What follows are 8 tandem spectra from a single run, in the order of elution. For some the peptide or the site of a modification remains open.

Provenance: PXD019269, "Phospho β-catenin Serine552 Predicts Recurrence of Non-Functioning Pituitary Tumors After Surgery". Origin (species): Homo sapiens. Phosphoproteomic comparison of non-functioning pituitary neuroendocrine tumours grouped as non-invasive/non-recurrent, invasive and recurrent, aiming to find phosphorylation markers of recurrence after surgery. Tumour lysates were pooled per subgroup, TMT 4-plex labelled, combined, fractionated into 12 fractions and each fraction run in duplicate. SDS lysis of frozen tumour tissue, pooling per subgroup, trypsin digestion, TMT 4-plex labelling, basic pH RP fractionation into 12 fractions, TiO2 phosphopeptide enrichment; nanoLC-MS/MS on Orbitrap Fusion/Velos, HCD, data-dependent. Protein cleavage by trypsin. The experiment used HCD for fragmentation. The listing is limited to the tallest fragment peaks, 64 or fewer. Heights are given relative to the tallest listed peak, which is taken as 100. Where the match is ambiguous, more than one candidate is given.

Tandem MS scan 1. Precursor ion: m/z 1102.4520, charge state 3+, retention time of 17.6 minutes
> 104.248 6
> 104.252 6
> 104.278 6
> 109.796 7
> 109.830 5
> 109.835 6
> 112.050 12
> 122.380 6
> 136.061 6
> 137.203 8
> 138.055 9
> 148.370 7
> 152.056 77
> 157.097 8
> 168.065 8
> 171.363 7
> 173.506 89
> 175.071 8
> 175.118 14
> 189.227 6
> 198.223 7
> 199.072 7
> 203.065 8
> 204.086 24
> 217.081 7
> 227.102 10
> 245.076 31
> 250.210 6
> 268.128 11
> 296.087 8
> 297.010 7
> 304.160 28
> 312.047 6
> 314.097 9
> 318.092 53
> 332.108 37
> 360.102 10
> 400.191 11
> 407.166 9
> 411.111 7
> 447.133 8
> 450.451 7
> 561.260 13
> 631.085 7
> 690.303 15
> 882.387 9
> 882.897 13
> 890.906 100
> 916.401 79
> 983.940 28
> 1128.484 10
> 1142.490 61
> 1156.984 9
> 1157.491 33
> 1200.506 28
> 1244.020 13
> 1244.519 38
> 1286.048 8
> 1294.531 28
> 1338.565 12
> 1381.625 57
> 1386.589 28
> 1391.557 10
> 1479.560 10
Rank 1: SDDESPSTSSGSSDADQRDPAAPEPEEQEER [high]
Intensity explained: 57% | Source protein: Ubiquitin-conjugating enzyme E2 E3 (UBE2E3, Q969T4) | Position in protein: 8-38
Peaks accounted for:
> 104.248 6 = none
> 104.252 6 = none
> 104.278 6 = none
> 109.796 7 = none
> 109.830 5 = none
> 109.835 6 = none
> 112.050 12 = none
> 122.380 6 = none
> 136.061 6 = none
> 137.203 8 = none
> 138.055 9 = none
> 148.370 7 = none
> 152.056 77 = none
> 157.097 8 = none
> 168.065 8 = none
> 171.363 7 = none
> 173.506 89 = none
> 175.071 8 = a2
> 175.118 14 = y1
> 189.227 6 = none
> 198.223 7 = none
> 199.072 7 = ES-H2O internal
> 203.065 8 = b2
> 204.086 24 = none
> 217.081 7 = ES internal
> 227.102 10 = PE internal
> 245.076 31 = DE internal
> 250.210 6 = none
> 268.128 11 = none
> 296.087 8 = none
> 297.010 7 = none
> 304.160 28 = y2
> 312.047 6 = none
> 314.097 9 = DES-H2O internal
> 318.092 53 = b3
> 332.108 37 = DES internal
> 360.102 10 = DDE internal
> 400.191 11 = DQR internal
> 407.166 9 = none
> 411.111 7 = none
> 447.133 8 = b4
> 450.451 7 = none
> 561.260 13 = y4
> 631.085 7 = none
> 690.303 15 = y5
> 882.387 9 = y15-NH3^2+
> 882.897 13 = y15-NH3^2+ isotope
> 890.906 100 = y15^2+
> 916.401 79 = y7
> 983.940 28 = y17^2+
> 1128.484 10 = y20^2+
> 1142.490 61 = y9
> 1156.984 9 = y21^2+
> 1157.491 33 = none
> 1200.506 28 = y22^2+
> 1244.020 13 = none
> 1244.519 38 = none
> 1286.048 8 = none
> 1294.531 28 = none
> 1338.565 12 = none
> 1381.625 57 = y12
> 1386.589 28 = y26^2+
> 1391.557 10 = none
> 1479.560 10 = none

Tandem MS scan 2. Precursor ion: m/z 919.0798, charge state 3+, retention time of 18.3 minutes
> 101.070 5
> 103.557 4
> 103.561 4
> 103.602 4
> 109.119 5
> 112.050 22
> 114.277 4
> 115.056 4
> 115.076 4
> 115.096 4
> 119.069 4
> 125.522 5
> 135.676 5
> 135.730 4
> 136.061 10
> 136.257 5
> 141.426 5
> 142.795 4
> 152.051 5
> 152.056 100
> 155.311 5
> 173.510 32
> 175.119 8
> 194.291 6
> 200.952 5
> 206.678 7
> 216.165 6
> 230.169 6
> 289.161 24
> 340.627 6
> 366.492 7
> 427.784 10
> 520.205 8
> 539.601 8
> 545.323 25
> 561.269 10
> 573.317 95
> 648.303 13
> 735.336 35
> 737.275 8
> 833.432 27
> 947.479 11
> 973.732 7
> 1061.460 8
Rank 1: [+229.1629]-SQQPYNNQGQQQNM[+15.9949]ESSGSQGGR [fairly high]
Intensity explained: 46% | Source protein: TATA-binding protein-associated factor 2N (TAF15, Q92804) | Position in protein: 79-101
Peaks accounted for:
> 101.070 5 = immonium Q
> 103.557 4 = none
> 103.561 4 = none
> 103.602 4 = none
> 109.119 5 = none
> 112.050 22 = none
> 114.277 4 = none
> 115.056 4 = none
> 115.076 4 = none
> 115.096 4 = none
> 119.069 4 = none
> 125.522 5 = none
> 135.676 5 = none
> 135.730 4 = none
> 136.061 10 = none
> 136.257 5 = none
> 141.426 5 = none
> 142.795 4 = none
> 152.051 5 = none
> 152.056 100 = none
> 155.311 5 = none
> 173.510 32 = none
> 175.119 8 = y1
> 194.291 6 = none
> 200.952 5 = none
> 206.678 7 = none
> 216.165 6 = none
> 230.169 6 = tag ion
> 289.161 24 = y3
> 340.627 6 = none
> 366.492 7 = none
> 427.784 10 = none
> 520.205 8 = none
> 539.601 8 = none
> 545.323 25 = a3
> 561.269 10 = y6
> 573.317 95 = b3
> 648.303 13 = y7
> 735.336 35 = y8
> 737.275 8 = none
> 833.432 27 = b5
> 947.479 11 = b6
> 973.732 7 = none
> 1061.460 8 = y11-CH4SO

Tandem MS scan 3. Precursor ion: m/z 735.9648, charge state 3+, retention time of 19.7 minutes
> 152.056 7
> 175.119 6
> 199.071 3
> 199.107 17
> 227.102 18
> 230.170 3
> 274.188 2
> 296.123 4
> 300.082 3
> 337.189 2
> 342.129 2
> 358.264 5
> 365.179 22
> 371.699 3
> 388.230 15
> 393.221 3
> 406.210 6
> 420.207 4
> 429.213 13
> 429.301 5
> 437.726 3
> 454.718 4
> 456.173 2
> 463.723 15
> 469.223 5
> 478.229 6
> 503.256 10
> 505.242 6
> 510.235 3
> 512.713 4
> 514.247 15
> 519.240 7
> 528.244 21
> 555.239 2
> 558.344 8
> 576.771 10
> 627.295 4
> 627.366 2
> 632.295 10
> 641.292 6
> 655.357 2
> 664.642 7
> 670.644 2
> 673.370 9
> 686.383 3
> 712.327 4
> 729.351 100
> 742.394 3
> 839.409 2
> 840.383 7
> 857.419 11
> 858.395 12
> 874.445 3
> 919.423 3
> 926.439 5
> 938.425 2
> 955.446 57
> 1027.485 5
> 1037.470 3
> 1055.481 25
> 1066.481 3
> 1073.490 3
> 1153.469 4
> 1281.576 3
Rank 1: [+229.1629]-LQDSS[+79.9663]DPDTGSEEEGSSR as its M+1 isotope [low]
Peaks accounted for:
> 152.056 7 = none
> 175.119 6 = y1
> 199.071 3 = none
> 199.107 17 = none
> 227.102 18 = none
> 230.170 3 = tag ion
> 274.188 2 = none
> 296.123 4 = none
> 300.082 3 = none
> 337.189 2 = none
> 342.129 2 = none
> 358.264 5 = none
> 365.179 22 = none
> 371.699 3 = none
> 388.230 15 = none
> 393.221 3 = none
> 406.210 6 = y4
> 420.207 4 = none
> 429.213 13 = none
> 429.301 5 = none
> 437.726 3 = none
> 454.718 4 = none
> 456.173 2 = none
> 463.723 15 = none
> 469.223 5 = none
> 478.229 6 = none
> 503.256 10 = none
> 505.242 6 = none
> 510.235 3 = none
> 512.713 4 = none
> 514.247 15 = none
> 519.240 7 = none
> 528.244 21 = none
> 555.239 2 = none
> 558.344 8 = a3
> 576.771 10 = none
> 627.295 4 = none
> 627.366 2 = none
> 632.295 10 = none
> 641.292 6 = none
> 655.357 2 = b4-H2O
> 664.642 7 = none
> 670.644 2 = none
> 673.370 9 = b4
> 686.383 3 = none
> 712.327 4 = none
> 729.351 100 = none
> 742.394 3 = b5-H3PO4
> 839.409 2 = none
> 840.383 7 = b5
> 857.419 11 = b6-H3PO4
> 858.395 12 = none
> 874.445 3 = none
> 919.423 3 = none
> 926.439 5 = none
> 938.425 2 = none
> 955.446 57 = none
> 1027.485 5 = none
> 1037.470 3 = none
> 1055.481 25 = none
> 1066.481 3 = none
> 1073.490 3 = none
> 1153.469 4 = y11
> 1281.576 3 = none

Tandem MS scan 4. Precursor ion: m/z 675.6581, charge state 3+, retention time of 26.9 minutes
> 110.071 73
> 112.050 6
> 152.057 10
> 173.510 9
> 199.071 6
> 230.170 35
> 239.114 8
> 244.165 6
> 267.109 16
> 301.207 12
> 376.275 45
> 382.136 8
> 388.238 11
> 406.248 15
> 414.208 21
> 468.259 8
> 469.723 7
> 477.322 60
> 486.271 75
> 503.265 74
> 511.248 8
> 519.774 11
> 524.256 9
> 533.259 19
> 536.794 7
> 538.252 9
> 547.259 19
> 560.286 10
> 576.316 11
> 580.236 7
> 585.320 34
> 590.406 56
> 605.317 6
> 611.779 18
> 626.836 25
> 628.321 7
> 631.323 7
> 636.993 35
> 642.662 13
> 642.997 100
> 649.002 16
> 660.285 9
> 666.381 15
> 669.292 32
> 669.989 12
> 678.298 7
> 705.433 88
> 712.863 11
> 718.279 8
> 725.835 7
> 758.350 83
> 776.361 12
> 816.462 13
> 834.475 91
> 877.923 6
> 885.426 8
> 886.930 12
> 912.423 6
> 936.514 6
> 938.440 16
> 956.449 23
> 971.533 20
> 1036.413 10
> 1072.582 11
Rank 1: [+229.1629]-AS[+79.9663]N[+0.9840]GDTPTHEDLTK[+229.1629] [fairly high]
Intensity explained: 71% | Source protein: Protein 4.1 (EPB41, P11171) | Position in protein: 55-68
Peaks accounted for:
> 110.071 73 = immonium H
> 112.050 6 = none
> 152.057 10 = none
> 173.510 9 = none
> 199.071 6 = none
> 230.170 35 = tag ion
> 239.114 8 = TH internal
> 244.165 6 = none
> 267.109 16 = HE internal
> 301.207 12 = b1
> 376.275 45 = y1
> 382.136 8 = HED internal
> 388.238 11 = none
> 406.248 15 = none
> 414.208 21 = none
> 468.259 8 = none
> 469.723 7 = none
> 477.322 60 = y2
> 486.271 75 = y6^2+
> 503.265 74 = none
> 511.248 8 = none
> 519.774 11 = none
> 524.256 9 = none
> 533.259 19 = none
> 536.794 7 = y7^2+
> 538.252 9 = none
> 547.259 19 = b9-H3PO4^2+
> 560.286 10 = none
> 576.316 11 = y8-H2O^2+
> 580.236 7 = PTHED internal
> 585.320 34 = y8^2+
> 590.406 56 = y3
> 605.317 6 = none
> 611.779 18 = b10-H3PO4^2+
> 626.836 25 = y9-H2O^2+
> 628.321 7 = none
> 631.323 7 = none
> 636.993 35 = none
> 642.662 13 = none
> 642.997 100 = parent-H3PO4^3+
> 649.002 16 = none
> 660.285 9 = none
> 666.381 15 = none
> 669.292 32 = b11-H3PO4^2+
> 669.989 12 = none
> 678.298 7 = none
> 705.433 88 = y4
> 712.863 11 = y11-H2O^2+
> 718.279 8 = b11^2+
> 725.835 7 = b12-H3PO4^2+
> 758.350 83 = b6-H3PO4
> 776.361 12 = b13-H3PO4^2+
> 816.462 13 = y5-H2O
> 834.475 91 = y5
> 877.923 6 = none
> 885.426 8 = none
> 886.930 12 = none
> 912.423 6 = none
> 936.514 6 = none
> 938.440 16 = none
> 956.449 23 = b8-H3PO4
> 971.533 20 = y6
> 1036.413 10 = b8-H2O
> 1072.582 11 = y7

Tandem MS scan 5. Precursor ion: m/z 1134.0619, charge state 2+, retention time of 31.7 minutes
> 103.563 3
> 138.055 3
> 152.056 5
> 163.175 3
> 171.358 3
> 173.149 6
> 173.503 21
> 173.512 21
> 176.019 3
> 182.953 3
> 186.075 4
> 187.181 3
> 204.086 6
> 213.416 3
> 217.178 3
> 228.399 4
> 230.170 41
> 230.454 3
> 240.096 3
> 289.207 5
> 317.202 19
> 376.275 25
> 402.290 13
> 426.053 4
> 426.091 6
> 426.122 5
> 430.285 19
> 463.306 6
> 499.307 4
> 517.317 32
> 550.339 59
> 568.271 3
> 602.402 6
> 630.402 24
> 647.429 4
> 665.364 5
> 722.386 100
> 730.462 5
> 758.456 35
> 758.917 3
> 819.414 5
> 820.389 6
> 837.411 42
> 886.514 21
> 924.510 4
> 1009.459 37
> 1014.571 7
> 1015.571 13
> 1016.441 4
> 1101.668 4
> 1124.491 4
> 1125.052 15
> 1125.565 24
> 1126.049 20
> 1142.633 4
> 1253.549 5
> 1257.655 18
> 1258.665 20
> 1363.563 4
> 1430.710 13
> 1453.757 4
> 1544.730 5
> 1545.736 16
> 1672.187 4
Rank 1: [+229.1629]-SLSLQQQQDGDN[+0.9840]GDSSK[+229.1629] as its M+1 isotope [fairly high]
Intensity explained: 74% | Source protein: Ubiquitin carboxyl-terminal hydrolase 47 (USP47, Q96K76) | Position in protein: 882-898
Peaks accounted for:
> 103.563 3 = none
> 138.055 3 = none
> 152.056 5 = none
> 163.175 3 = none
> 171.358 3 = none
> 173.149 6 = none
> 173.503 21 = none
> 173.512 21 = none
> 176.019 3 = none
> 182.953 3 = none
> 186.075 4 = none
> 187.181 3 = none
> 204.086 6 = none
> 213.416 3 = none
> 217.178 3 = none
> 228.399 4 = none
> 230.170 41 = tag ion
> 230.454 3 = none
> 240.096 3 = none
> 289.207 5 = a1
> 317.202 19 = b1
> 376.275 25 = y1
> 402.290 13 = a2
> 426.053 4 = none
> 426.091 6 = none
> 426.122 5 = none
> 430.285 19 = b2
> 463.306 6 = y2
> 499.307 4 = b3-H2O
> 517.317 32 = b3
> 550.339 59 = y3
> 568.271 3 = none
> 602.402 6 = a4
> 630.402 24 = b4
> 647.429 4 = none
> 665.364 5 = y4
> 722.386 100 = y5
> 730.462 5 = a5
> 758.456 35 = b5
> 758.917 3 = none
> 819.414 5 = none
> 820.389 6 = y6-NH3
> 837.411 42 = y6
> 886.514 21 = b6
> 924.510 4 = none
> 1009.459 37 = y8
> 1014.571 7 = b7
> 1015.571 13 = b7 isotope
> 1016.441 4 = none
> 1101.668 4 = none
> 1124.491 4 = y9
> 1125.052 15 = parent-NH3^2+
> 1125.565 24 = none
> 1126.049 20 = none
> 1142.633 4 = b8
> 1253.549 5 = none
> 1257.655 18 = b9
> 1258.665 20 = b9 isotope
> 1363.563 4 = y11-NH3
> 1430.710 13 = none
> 1453.757 4 = none
> 1544.730 5 = b12
> 1545.736 16 = b12 isotope
> 1672.187 4 = none

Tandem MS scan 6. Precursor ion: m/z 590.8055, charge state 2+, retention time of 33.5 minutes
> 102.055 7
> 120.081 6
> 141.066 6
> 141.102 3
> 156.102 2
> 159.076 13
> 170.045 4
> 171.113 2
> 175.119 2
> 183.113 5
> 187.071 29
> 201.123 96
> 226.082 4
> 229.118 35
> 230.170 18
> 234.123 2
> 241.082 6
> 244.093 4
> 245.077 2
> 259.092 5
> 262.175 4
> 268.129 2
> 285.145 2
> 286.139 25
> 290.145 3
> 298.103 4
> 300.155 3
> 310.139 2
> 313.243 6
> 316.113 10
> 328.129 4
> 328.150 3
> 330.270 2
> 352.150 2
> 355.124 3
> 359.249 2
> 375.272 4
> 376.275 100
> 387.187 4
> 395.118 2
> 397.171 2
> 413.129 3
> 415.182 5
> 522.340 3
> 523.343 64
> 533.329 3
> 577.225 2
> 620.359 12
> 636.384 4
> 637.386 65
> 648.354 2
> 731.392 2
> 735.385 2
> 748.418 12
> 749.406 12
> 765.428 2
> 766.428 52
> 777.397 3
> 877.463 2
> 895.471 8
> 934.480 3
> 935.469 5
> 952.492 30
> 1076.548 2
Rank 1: DLGEENFK[+229.1629] [high]
Intensity explained: 88% | Source protein: Albumin (ALB, P02768) | Position in protein: 37-44
Peaks accounted for:
> 102.055 7 = immonium E
> 120.081 6 = immonium F
> 141.066 6 = none
> 141.102 3 = none
> 156.102 2 = none
> 159.076 13 = GE-CO internal
> 170.045 4 = none
> 171.113 2 = LG internal
> 175.119 2 = none
> 183.113 5 = none
> 187.071 29 = GE internal
> 201.123 96 = a2
> 226.082 4 = EN-H2O internal
> 229.118 35 = b2
> 230.170 18 = tag ion
> 234.123 2 = none
> 241.082 6 = EE-H2O internal
> 244.093 4 = EN internal
> 245.077 2 = none
> 259.092 5 = EE internal
> 262.175 4 = none
> 268.129 2 = b3-H2O
> 285.145 2 = none
> 286.139 25 = b3
> 290.145 3 = none
> 298.103 4 = GEE-H2O internal
> 300.155 3 = LGE internal
> 310.139 2 = none
> 313.243 6 = none
> 316.113 10 = GEE internal
> 328.129 4 = none
> 328.150 3 = none
> 330.270 2 = none
> 352.150 2 = none
> 355.124 3 = none
> 359.249 2 = y1-NH3
> 375.272 4 = none
> 376.275 100 = y1
> 387.187 4 = a4
> 395.118 2 = none
> 397.171 2 = b4-H2O
> 413.129 3 = none
> 415.182 5 = b4
> 522.340 3 = none
> 523.343 64 = y2
> 533.329 3 = none
> 577.225 2 = none
> 620.359 12 = y3-NH3
> 636.384 4 = none
> 637.386 65 = y3
> 648.354 2 = none
> 731.392 2 = none
> 735.385 2 = none
> 748.418 12 = y4-H2O
> 749.406 12 = y4-NH3
> 765.428 2 = none
> 766.428 52 = y4
> 777.397 3 = none
> 877.463 2 = y5-H2O
> 895.471 8 = y5
> 934.480 3 = y6-H2O
> 935.469 5 = y6-NH3
> 952.492 30 = y6
> 1076.548 2 = none

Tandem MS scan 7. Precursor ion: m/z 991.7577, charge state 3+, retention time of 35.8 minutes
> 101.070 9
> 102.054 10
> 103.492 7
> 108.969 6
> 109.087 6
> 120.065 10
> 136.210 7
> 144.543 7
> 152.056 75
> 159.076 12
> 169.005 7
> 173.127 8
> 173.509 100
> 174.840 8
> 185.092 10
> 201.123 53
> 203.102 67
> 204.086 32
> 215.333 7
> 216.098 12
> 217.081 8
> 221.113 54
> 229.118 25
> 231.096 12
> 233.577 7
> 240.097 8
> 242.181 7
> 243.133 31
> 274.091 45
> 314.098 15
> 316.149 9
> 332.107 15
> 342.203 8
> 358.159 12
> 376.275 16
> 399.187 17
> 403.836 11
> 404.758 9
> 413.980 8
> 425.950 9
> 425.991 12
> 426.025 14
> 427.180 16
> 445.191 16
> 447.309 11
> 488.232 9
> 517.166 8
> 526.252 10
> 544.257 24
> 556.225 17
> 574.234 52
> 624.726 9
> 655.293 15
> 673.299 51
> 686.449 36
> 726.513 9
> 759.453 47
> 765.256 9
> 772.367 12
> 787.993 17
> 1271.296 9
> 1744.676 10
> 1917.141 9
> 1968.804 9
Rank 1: ESDLEVVSSQQPTTNC[+57.0215]QSSC[+57.0215]TEGEVTT [fairly high]
Intensity explained: 34% | Source protein: C2 domain-containing protein 5 (C2CD5, Q86YS7) | Position in protein: 974-1000
Peaks accounted for:
> 101.070 9 = immonium Q
> 102.054 10 = a1
> 103.492 7 = none
> 108.969 6 = none
> 109.087 6 = none
> 120.065 10 = y1
> 136.210 7 = none
> 144.543 7 = none
> 152.056 75 = none
> 159.076 12 = none
> 169.005 7 = none
> 173.127 8 = none
> 173.509 100 = none
> 174.840 8 = none
> 185.092 10 = none
> 201.123 53 = none
> 203.102 67 = y2-H2O
> 204.086 32 = none
> 215.333 7 = none
> 216.098 12 = none
> 217.081 8 = b2
> 221.113 54 = y2
> 229.118 25 = none
> 231.096 12 = none
> 233.577 7 = none
> 240.097 8 = none
> 242.181 7 = none
> 243.133 31 = none
> 274.091 45 = none
> 314.098 15 = b3-H2O
> 316.149 9 = SDL internal
> 332.107 15 = b3
> 342.203 8 = LEV internal
> 358.159 12 = DLE internal
> 376.275 16 = none
> 399.187 17 = none
> 403.836 11 = none
> 404.758 9 = none
> 413.980 8 = none
> 425.950 9 = none
> 425.991 12 = none
> 426.025 14 = none
> 427.180 16 = b4-H2O
> 445.191 16 = b4
> 447.309 11 = none
> 488.232 9 = y5-H2O
> 517.166 8 = none
> 526.252 10 = none
> 544.257 24 = none
> 556.225 17 = b5-H2O
> 574.234 52 = b5
> 624.726 9 = none
> 655.293 15 = b6-H2O
> 673.299 51 = b6
> 686.449 36 = none
> 726.513 9 = none
> 759.453 47 = none
> 765.256 9 = none
> 772.367 12 = b7
> 787.993 17 = none
> 1271.296 9 = none
> 1744.676 10 = none
> 1917.141 9 = none
> 1968.804 9 = none

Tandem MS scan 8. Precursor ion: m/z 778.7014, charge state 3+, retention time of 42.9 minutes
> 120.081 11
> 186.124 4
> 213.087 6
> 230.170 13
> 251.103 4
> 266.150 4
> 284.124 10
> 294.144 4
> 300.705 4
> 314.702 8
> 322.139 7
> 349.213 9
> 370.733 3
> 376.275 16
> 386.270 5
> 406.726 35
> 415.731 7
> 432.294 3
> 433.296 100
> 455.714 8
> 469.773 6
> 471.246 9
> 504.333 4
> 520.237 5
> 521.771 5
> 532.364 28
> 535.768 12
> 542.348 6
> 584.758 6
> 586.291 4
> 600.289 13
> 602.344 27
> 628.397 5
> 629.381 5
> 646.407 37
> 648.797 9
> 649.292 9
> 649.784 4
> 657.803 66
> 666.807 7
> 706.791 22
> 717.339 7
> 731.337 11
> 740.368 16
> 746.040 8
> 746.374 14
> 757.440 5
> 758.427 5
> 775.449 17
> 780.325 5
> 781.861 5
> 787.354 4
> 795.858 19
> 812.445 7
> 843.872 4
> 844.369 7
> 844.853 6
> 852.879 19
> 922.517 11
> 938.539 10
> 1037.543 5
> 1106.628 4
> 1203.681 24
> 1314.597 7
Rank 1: [+229.1629]-RIES[+79.9663]DEEEDFENVGK[+229.1629] [high]
Intensity explained: 72% | Source protein: Remodeling and spacing factor 1 (RSF1, Q96T23) | Position in protein: 1342-1356
Peaks accounted for:
> 120.081 11 = immonium F
> 186.124 4 = none
> 213.087 6 = none
> 230.170 13 = tag ion
> 251.103 4 = none
> 266.150 4 = none
> 284.124 10 = none
> 294.144 4 = none
> 300.705 4 = none
> 314.702 8 = b3^2+
> 322.139 7 = none
> 349.213 9 = b4-H3PO4^2+
> 370.733 3 = none
> 376.275 16 = y1
> 386.270 5 = b1
> 406.726 35 = b5-H3PO4^2+
> 415.731 7 = none
> 432.294 3 = none
> 433.296 100 = y2
> 455.714 8 = b5^2+
> 469.773 6 = none
> 471.246 9 = b6-H3PO4^2+
> 504.333 4 = none
> 520.237 5 = b6^2+
> 521.771 5 = none
> 532.364 28 = y3
> 535.768 12 = b7-H3PO4^2+
> 542.348 6 = none
> 584.758 6 = b7^2+
> 586.291 4 = none
> 600.289 13 = b8-H3PO4^2+
> 602.344 27 = none
> 628.397 5 = b3
> 629.381 5 = y4-NH3
> 646.407 37 = y4
> 648.797 9 = none
> 649.292 9 = none
> 649.784 4 = none
> 657.803 66 = b9-H3PO4^2+
> 666.807 7 = none
> 706.791 22 = b9^2+
> 717.339 7 = none
> 731.337 11 = b10-H3PO4^2+
> 740.368 16 = none
> 746.040 8 = parent-H3PO4^3+
> 746.374 14 = parent-H3PO4^3+ isotope
> 757.440 5 = y5-H2O
> 758.427 5 = y5-NH3
> 775.449 17 = y5
> 780.325 5 = b10^2+
> 781.861 5 = none
> 787.354 4 = none
> 795.858 19 = b11-H3PO4^2+
> 812.445 7 = b5-H3PO4
> 843.872 4 = none
> 844.369 7 = none
> 844.853 6 = b11^2+
> 852.879 19 = b12-H3PO4^2+
> 922.517 11 = y6
> 938.539 10 = none
> 1037.543 5 = y7
> 1106.628 4 = none
> 1203.681 24 = none
> 1314.597 7 = b9-H3PO4